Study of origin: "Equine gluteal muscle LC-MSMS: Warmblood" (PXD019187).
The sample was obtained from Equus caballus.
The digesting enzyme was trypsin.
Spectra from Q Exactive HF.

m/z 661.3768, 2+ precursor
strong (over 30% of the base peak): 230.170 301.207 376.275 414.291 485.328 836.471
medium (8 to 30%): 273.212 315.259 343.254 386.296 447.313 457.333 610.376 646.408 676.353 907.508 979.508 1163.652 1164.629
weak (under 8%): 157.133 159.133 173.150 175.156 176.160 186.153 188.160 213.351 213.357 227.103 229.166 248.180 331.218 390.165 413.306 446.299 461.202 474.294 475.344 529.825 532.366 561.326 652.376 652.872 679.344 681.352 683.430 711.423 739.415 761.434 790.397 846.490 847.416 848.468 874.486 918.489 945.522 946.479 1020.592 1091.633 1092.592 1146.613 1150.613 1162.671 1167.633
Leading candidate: (+229.16)-LMSDNGVK(+229.16)
How sure: high, 99%
PTMs: a TMT 6/10/11-plex tag on the N-terminus and a TMT 6/10/11-plex tag on K8 | Molecular formula: C51[13C]8H102N12[15N]2O17S | Theoretical neutral mass: 1320.7477 Da | Error: -6.6 ppm | Intensity explained: 42% | Backbone bonds with an ion: 7 of 7 | Protein: Succinate--CoA ligase [GDP-forming] subunit beta, mitochondrial (SUCLG2, A0A9L0T0C5) | Protein's organism: Equus caballus | Neutral mass: 1320.739 Da | Residues the ladder does not order: none
Explained peaks:
| m/z | ion |
|---|---|
| 230.170 | cleaved tag |
| 315.259 | a1 |
| 343.254 | b1 |
| 376.275 | y1 |
| 446.299 | a2 |
| 457.333 | y2-18 |
| 474.294 | b2 |
| 475.344 | y2 |
| 532.366 | y3 |
| 561.326 | b3 |
| 646.408 | y4 |
| 652.376 | p-18(2+) |
| 652.872 | p-17(2+) |
| 676.353 | b4 |
| 761.434 | y5 |
| 790.397 | b5 |
| 847.416 | b6 |
| 848.468 | y6 |
| 918.489 | a7 |
| 946.479 | b7 |
| 979.508 | y7 |
Likely co-fragmented peptide: (+229.16)-ALAPEYAK(+229.16) (2+, m/z 660.90): b2 414.291, y2 447.313, b3 485.328, y3 610.376, b5 711.423, y4 739.415, y5 836.471, b6 874.486, y6 907.508, b7 945.522, y7 1020.592